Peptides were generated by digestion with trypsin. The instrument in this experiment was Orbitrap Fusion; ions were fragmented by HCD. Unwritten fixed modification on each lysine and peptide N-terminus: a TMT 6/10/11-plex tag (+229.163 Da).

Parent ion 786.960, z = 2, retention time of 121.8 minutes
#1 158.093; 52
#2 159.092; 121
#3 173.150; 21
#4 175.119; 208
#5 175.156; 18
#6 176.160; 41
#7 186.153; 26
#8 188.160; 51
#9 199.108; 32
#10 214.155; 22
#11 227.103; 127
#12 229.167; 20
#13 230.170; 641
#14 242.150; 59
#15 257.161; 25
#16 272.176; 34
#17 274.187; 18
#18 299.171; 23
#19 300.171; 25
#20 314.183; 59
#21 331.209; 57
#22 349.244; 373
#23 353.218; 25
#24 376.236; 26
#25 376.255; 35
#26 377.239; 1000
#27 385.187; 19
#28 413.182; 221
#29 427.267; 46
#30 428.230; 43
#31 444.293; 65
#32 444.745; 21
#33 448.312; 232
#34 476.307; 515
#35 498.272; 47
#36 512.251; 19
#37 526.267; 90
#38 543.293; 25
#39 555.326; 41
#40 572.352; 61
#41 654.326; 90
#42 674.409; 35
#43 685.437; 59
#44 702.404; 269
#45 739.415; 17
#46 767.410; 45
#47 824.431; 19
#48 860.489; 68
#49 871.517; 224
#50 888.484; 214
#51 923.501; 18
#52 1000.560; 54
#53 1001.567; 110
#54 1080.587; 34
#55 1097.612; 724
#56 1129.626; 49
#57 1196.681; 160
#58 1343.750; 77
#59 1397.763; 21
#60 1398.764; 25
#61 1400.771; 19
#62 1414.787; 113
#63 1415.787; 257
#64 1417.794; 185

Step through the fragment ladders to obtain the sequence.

For precursor m/z 786.960 and charge 2+: neutral mass 1571.905 Da.

y ions: C-terminus first, starting mass water plus a proton (19.018):
y1 175.119: +156.101 = R
y2 274.187: +99.068 = V
y3 331.209: +57.022 = G
y4 444.293: +113.084 = L/I
y5 572.352: +128.059 = Q
y6 685.437: +113.085 = L/I
y7 871.517: +186.080 = W
y8 1000.560: +129.043 = E
y9 1097.612: +97.052 = P
y10 1196.681: +99.069 = V
The whole peptide (MH+) lies 376.23 above the last y ion, matching F with the terminal +229.16

The b ions, taken from the N-terminus, build up from a proton (1.007):
b1 377.239: +376.232 = F with the terminal +229.16
b2 476.307: +99.068 = V
b4 702.404: +226.097 = a mass that would fit E + P
b5 888.484: +186.080 = W
b6 1001.567: +113.083 = L/I
b7 1129.626: +128.059 = Q

The matching sequence is FVPEWIQLGVR, which has a calculated mass of 1571.903 Da. The masses do not tell L from I, so that choice is not read from the ladders.

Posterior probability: 0.99
Identified fragments:
mz,ion
175.119,y1
274.187,y2
331.209,y3
444.293,y4
572.352,y5
685.437,y6
871.517,y7
1000.560,y8
1097.612,y9
1196.681,y10
377.239,b1
476.307,b2
702.404,b4
888.484,b5
1001.567,b6
1129.626,b7
158.093,y1-NH3
257.161,y2-NH3
314.183,y3-NH3
427.267,y4-NH3
555.326,y5-NH3
1080.587,y9-NH3
349.244,a1
448.312,a2
674.409,a4
860.489,a5
199.108,PE-CO internal
214.155,IQ-CO internal
227.103,PE internal
242.150,IQ internal
272.176,WI-CO internal
299.171,QLG internal
300.171,WI internal
413.182,PEW internal
428.230,WIQ internal
512.251,VPEW internal
526.267,PEWI internal
654.326,PEWIQ internal
767.410,PEWIQL internal
159.092,imm(W)
230.170,whole tag